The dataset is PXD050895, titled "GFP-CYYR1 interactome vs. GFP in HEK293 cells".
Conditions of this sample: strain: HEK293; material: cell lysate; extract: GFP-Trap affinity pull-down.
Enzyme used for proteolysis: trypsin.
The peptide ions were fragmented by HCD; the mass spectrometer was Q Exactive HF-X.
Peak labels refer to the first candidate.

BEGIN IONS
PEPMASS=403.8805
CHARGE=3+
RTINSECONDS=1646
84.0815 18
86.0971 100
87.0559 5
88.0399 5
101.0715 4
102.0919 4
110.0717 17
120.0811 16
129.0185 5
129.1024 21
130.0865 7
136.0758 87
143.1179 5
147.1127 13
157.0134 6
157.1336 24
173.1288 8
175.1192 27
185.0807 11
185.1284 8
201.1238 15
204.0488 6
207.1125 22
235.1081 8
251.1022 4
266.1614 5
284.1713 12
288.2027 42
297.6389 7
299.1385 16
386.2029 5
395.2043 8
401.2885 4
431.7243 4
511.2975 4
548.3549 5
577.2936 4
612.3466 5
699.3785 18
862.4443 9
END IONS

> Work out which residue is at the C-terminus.
Lysine, K.

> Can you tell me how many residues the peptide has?
Number of residues: 10.

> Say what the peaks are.
y_1 +K at 147.1127 | y_2 +H at 284.1713 | y_4 +VQ at 511.2975 | y_5 +T at 612.3466 | y_6 +S at 699.3785 | y_7 +Y at 862.4443 | y_7++ at 431.7243 | b_2 +LA at 185.1284 | y_1-H2O at 129.1024 | y_1-NH3 at 130.0865 | y_2-H2O at 266.1614 | y_3-NH3 at 395.2043 | a_2 at 157.1336 | TV-CO internal at 173.1288 | TV internal at 201.1238 | AY-CO internal at 207.1125 | AY internal at 235.1081 | YS internal at 251.1022 | imm K-NH3 at 84.0815 | imm L/I at 86.0971 | imm Q at 101.0715 | imm H at 110.0717 | imm Y at 136.0758

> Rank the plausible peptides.
  LAYYSTVQHK (prob. 99%)

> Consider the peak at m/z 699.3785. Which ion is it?
The ion observed at m/z 699.3785 is y_6. It represents the last 6 residues (STVQHK), charge 1+.

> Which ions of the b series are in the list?
b2.

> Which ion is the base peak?
m/z 86.0971 = imm L/I; the immonium ion of leucine or isoleucine.